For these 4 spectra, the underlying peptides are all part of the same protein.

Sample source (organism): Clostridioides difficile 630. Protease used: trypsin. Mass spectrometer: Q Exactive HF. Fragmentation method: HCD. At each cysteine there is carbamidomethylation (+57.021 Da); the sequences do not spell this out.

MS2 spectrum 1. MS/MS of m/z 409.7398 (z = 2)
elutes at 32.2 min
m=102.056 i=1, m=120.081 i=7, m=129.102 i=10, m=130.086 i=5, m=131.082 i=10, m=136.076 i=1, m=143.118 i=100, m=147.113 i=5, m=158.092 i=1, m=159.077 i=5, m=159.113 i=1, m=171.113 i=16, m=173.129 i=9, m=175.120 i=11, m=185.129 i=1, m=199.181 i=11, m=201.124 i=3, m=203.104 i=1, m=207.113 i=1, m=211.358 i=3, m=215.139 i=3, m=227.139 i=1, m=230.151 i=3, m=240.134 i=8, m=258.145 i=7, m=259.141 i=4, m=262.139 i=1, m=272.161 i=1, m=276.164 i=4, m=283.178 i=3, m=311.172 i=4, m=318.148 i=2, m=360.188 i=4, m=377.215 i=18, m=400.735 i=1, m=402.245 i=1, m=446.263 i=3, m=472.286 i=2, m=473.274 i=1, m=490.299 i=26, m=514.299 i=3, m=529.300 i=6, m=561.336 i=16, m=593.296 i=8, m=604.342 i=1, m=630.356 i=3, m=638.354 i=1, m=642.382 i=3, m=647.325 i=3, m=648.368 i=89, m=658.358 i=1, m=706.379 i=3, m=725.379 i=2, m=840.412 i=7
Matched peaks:
ion	m/z
y1	175.120
y2	276.164
y3	377.215
y4	490.299
y5	561.336
y6	648.368
b2	171.113
b3	258.145
y1-NH3	158.092
y2-NH3	259.141
y3-NH3	360.188
y4-H2O	472.286
y4-NH3	473.274
y6-H2O	630.356
b3-H2O	240.134
b4-H2O	311.172
a2	143.118
a3	230.151
precursor-H2O++	400.735
SA-CO internal	131.082
SA internal	159.077
IS-CO internal	173.129
AL internal	185.129
IS internal	201.124
TT internal	203.104
LT internal	215.139
ISA internal	272.161
Likeliest peptide: GISALTTR
Est. probability: 99%
Could also be: nothing close

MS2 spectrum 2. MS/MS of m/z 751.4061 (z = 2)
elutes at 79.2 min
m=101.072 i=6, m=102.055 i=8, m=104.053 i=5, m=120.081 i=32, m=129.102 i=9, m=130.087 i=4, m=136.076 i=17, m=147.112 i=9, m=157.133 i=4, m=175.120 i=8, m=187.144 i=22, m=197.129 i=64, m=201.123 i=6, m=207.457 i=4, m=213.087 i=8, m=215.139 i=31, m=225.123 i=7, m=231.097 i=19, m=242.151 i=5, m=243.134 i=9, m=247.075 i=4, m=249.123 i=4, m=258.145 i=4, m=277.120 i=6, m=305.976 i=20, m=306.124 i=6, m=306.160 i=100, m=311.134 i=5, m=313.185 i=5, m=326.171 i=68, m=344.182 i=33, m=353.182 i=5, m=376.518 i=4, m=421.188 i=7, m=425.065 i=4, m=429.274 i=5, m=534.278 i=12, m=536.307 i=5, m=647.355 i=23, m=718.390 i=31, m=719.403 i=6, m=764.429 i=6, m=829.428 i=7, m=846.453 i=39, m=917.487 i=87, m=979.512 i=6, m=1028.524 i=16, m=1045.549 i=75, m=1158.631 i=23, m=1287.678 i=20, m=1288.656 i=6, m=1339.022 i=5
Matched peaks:
ion	m/z
y1	175.120
y2	306.160
y3	421.188
y4	534.278
y5	647.355
y6	718.390
y7	846.453
y8	917.487
y9	1045.549
y10	1158.631
y11	1287.678
b2	215.139
b3	344.182
y7-NH3	829.428
y9-NH3	1028.524
b2-H2O	197.129
b3-H2O	326.171
a2	187.144
TE-H2O internal	213.087
EI-H2O internal	225.123
TE internal	231.097
IQ internal	242.151
EI internal	243.134
DM internal	247.075
imm Q	101.072
imm E	102.055
imm M	104.053
Likeliest peptide: LTEIQAQAILDMR
Est. probability: 99%
Could also be: nothing close

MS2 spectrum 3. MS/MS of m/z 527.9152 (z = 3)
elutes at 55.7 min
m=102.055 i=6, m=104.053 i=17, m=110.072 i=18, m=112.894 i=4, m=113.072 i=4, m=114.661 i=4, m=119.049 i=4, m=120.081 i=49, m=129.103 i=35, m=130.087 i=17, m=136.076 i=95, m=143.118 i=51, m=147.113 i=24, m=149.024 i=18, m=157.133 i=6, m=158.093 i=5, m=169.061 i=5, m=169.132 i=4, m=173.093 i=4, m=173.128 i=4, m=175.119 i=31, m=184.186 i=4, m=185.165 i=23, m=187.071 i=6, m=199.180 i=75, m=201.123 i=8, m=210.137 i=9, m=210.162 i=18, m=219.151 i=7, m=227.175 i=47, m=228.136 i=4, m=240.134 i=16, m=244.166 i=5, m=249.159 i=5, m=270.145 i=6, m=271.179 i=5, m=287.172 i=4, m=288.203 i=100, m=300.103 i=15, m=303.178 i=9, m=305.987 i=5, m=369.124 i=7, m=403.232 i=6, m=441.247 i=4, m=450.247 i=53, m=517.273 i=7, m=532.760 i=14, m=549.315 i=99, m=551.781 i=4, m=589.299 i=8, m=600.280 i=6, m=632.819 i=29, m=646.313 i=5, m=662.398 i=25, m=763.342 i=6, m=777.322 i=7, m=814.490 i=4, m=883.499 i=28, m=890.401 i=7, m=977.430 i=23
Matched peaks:
ion	m/z
y1	175.119
y2	288.203
y3	403.232
y4	517.273
y5	646.313
y8++	532.760
y9++	589.299
y10++	632.819
b2	187.071
y1-NH3	158.093
y2-NH3	271.179
y7-H2O	890.401
b2-H2O	169.061
b3-H2O	300.103
a1	102.055
imm M	104.053
imm F	120.081
Likeliest peptide: EGMSIRFDENDIR
Est. probability: 99%
Could also be: nothing close

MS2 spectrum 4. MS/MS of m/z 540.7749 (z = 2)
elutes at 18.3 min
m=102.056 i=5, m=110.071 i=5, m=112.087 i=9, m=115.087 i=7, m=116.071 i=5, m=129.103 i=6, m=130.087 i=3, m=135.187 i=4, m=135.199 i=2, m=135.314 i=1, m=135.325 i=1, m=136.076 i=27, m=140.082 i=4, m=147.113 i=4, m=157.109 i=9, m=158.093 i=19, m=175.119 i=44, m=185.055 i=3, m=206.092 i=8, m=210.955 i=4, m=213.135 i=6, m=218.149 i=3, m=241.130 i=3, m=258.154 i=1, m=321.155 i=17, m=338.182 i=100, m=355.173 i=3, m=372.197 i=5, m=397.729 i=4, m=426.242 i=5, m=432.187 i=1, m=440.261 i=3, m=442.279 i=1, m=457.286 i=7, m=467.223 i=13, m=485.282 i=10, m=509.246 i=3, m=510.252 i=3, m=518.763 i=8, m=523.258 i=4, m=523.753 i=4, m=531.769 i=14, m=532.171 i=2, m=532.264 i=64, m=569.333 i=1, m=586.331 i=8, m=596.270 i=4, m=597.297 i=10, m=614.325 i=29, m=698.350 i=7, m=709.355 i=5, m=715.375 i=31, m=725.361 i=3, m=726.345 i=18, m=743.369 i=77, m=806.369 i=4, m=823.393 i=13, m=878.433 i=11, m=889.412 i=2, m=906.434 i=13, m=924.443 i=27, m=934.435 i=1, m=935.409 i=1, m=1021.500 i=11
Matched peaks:
ion	m/z
y1	175.119
y2	338.182
y3	467.223
y4	596.270
y5	709.355
y6	823.393
y7	924.443
b2	258.154
b3	372.197
b4	485.282
b5	614.325
b6	743.369
b7	906.434
y1-H2O	157.109
y1-NH3	158.093
y2-NH3	321.155
y6-NH3	806.369
b2-NH3	241.130
b5-NH3	597.297
b6-H2O	725.361
b6-NH3	726.345
b7-NH3	889.412
a4	457.286
a5	586.331
a6	715.375
a7	878.433
precursor-H2O++	531.769
precursor-NH3++	532.264
imm E	102.056
imm R-NH3	112.087
imm Y	136.076
Likeliest peptide: RTNIEEYR
Est. probability: 99%
Could also be: nothing close

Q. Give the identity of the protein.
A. DNA gyrase subunit A (gyrA, Q18C90).

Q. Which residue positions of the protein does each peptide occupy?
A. LTEIQAQAILDMR (414-426), GISALTTR (530-537), EGMSIRFDENDIR (664-676), RTNIEEYR (719-726).

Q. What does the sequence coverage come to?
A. Covered residues: 42/808 (5%).